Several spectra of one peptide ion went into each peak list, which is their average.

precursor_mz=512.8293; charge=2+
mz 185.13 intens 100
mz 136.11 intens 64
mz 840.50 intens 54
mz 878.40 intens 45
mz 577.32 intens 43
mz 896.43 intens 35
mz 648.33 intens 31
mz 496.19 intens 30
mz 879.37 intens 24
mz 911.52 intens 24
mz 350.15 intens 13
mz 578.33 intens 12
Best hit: IAVVKPAAQK (prob. 90%)
Mods: none
Elemental formula: C47H85N13O12
Peaks accounted for: 185.13 b2, 496.19 y5-H2O, 840.50 y8, 878.40 b9, 879.37 b9 isotope, 911.52 y9

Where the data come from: The sample under study is from Zea mays. Note that fragmentation was by HCD. Fragment m/z values are accurate only to about 0.5.